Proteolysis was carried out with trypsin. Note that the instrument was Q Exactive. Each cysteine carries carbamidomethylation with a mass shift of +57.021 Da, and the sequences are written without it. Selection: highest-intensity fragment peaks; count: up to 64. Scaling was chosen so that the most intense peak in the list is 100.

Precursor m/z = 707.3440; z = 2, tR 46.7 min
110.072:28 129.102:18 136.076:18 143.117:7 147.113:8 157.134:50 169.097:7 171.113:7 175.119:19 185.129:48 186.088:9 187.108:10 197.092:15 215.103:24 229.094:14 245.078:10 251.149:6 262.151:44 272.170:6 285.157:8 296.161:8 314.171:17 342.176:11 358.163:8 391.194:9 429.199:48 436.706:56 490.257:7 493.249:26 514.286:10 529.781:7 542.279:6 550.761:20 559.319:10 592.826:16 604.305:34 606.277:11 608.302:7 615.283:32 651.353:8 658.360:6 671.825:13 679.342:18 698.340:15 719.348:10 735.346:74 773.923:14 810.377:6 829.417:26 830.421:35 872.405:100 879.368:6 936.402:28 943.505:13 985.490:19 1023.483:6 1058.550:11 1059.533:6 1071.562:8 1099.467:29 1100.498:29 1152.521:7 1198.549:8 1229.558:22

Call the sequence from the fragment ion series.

The precursor is at m/z 707.3440, its charge is 2+, and its neutral mass is 1412.673 Da.

y fragments, read from the C-terminus, starting with one water and one proton (19.018):
y1 175.119: +156.101 = R
y2 262.151: +87.032 = S
y3 391.194: +129.043 = E
y5 604.305: +213.111 = possibly G + R, or N + V
y6 735.346: +131.041 = M
y7 872.405: +137.059 = H
y8 985.490: +113.085 = L/I
y10 1229.558: +244.068 = possibly D + E
From the last y ion up to MH+: 184.12 = possibly A + L/I

b ladder from the N-terminus, baseline proton = 1.007:
b2 185.129: +184.122 = possibly A + L/I
b3 314.171: +129.042 = E
b4 429.199: +115.028 = D
b5 542.279: +113.080 = L/I
b6 679.342: +137.063 = H
b7 810.377: +131.035 = M

The steps fix <gap 184.122>EDLHM<gap 213.111>ESR, where a mass stands for residues that they leave open. Any L could be I.

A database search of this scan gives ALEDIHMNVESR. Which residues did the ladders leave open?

184.122 = AL (calculated 184.121)
213.111 = NV (calculated 213.111)
Calculated mass 1412.672 Da; observed 1412.673 Da.

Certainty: 0.99
Fragment annotation: 175.119 (y1), 262.151 (y2), 391.194 (y3), 604.305 (y5), 735.346 (y6), 872.405 (y7), 436.706 (y7^2), 985.490 (y8), 493.249 (y8^2), 550.761 (y9^2), 1229.558 (y10), 615.283 (y10^2), 671.825 (y11^2), 185.129 (b2), 314.171 (b3), 429.199 (b4), 542.279 (b5), 679.342 (b6), 810.377 (b7), 606.277 (y10-18^2), 296.161 (b3-18), 157.134 (a2), 514.286 (a5), 698.340 (precursor-18^2), 245.078 (int(ED)), 251.149 (int(IH)), 358.163 (int(LED)), 110.072 (immonium H)